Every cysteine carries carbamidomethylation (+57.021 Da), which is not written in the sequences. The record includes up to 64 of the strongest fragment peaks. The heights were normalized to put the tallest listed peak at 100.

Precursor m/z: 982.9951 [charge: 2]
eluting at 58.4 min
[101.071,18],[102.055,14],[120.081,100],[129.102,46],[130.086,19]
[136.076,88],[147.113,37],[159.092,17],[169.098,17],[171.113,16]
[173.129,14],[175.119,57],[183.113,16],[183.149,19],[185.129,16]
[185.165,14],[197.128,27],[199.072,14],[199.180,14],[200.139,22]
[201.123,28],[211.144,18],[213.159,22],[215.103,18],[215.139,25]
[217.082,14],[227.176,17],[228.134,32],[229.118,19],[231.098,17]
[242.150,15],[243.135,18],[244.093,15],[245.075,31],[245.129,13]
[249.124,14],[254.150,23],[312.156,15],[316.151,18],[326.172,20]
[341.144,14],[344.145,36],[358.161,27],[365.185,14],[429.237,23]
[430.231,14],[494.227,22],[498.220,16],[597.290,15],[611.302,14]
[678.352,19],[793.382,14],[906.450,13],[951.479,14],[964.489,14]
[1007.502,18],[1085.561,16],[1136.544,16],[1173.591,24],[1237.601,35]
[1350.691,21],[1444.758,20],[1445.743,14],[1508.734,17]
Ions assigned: 147.113 y1; 365.185 y3; 494.227 y4; 678.352 y6; 793.382 y7; 906.450 y8; 1007.502 y9; 1136.544 y10; 1237.601 y11; 1350.691 y12; 229.118 b2; 358.161 b3; 129.102 y1-H2O; 130.086 y1-NH3; 200.139 y2-H2O; 430.231 y4-CH4SO; 597.290 b6-H2O; 201.123 a2; 102.055 Imm-E
Top candidate: LN(+0.98)Q(+0.98)IGSLTETLDAIEM(+15.99)AK
Estimated confidence: 0.95
Mods: deamidation on N2, deamidation on Q3 and oxidation on M16
Calculated monoisotopic mass: 1963.9660 Da
Precursor mass error: +4.9 ppm
Precursor neutral mass: 1963.976 Da

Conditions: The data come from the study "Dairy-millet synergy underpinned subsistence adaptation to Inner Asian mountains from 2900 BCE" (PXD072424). Palaeoproteomic analysis of archaeological human dental calculus from a long-used mountain cemetery, spanning about 3000 BCE to 1400 CE. It traces dairy consumption, including the milk species, over time alongside isotope evidence for millet consumption. Each run is calculus from one individual, with one individual injected twice. Recorded for this sample: organism: Homo sapiens; material: dental calculus; extract: EDTA demineralization, FASP tryptic digest. Enzyme used for proteolysis: trypsin. The spectra were recorded on Q Exactive HF.